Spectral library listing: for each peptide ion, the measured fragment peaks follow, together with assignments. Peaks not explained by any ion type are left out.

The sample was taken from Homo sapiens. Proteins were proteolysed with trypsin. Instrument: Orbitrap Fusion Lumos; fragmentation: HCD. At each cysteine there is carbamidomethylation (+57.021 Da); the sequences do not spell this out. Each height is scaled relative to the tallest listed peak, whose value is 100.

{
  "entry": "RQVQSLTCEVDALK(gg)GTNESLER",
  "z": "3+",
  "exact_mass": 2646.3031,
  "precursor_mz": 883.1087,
  "mz": [384.231, 504.278, 512.291, 551.771, 574.289, 601.310, 658.819, 712.410, 813.458, 848.419, 877.098, 905.433, 973.476, 1102.529, 1147.571, 1201.603, 1260.655, 1316.625, 1331.695, 1387.670, 1446.728, 1500.733],
  "RelativeIntensity": [6, 9, 8, 9, 9, 7, 19, 12, 16, 7, 11, 100, 10, 24, 46, 23, 11, 22, 12, 22, 11, 22],
  "ion": ["b3", "y4", "b4", "b9++", "y9++", "b10++", "b11++", "b6", "b7", "y7", "precursor-H2O+++", "y8", "b8", "b9", "y9", "b10", "y10", "b11", "y11", "b12", "y12", "b13"]
}
How sure: very high

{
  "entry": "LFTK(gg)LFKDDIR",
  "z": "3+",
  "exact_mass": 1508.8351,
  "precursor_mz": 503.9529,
  "mz": [175.118, 233.164, 288.203, 344.191, 625.353, 698.889, 793.433, 906.488],
  "RelativeIntensity": [25, 31, 100, 20, 67, 45, 28, 22],
  "ion": ["y1", "a2", "y2", "b3-H2O", "y9++", "y10++", "y6", "y7"]
}
How sure: high
Other possibilities: LFTKLFK(gg)DDIR (very low)

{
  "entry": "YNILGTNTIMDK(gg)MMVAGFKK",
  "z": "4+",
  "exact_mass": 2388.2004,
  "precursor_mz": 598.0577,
  "mz": [200.139, 228.134, 250.121, 261.087, 275.208, 278.114, 391.200, 479.303, 550.337, 577.318, 634.831, 635.333, 649.401, 700.349, 780.438, 911.482, 934.462, 943.477, 943.976, 1000.017, 1268.642],
  "RelativeIntensity": [17, 14, 12, 16, 11, 100, 21, 22, 51, 13, 15, 18, 24, 47, 24, 24, 15, 22, 40, 22, 15],
  "ion": ["NI-CO internal", "NI internal", "a2", "b2-NH3", "y2", "b2", "b3", "y4", "y5", "y9++", "y10++", "y10++ M+1", "y6", "y11++", "y7", "y8", "y16-H2O++", "y16++", "y16++ M+1", "y17++", "y10"]
}
How sure: very high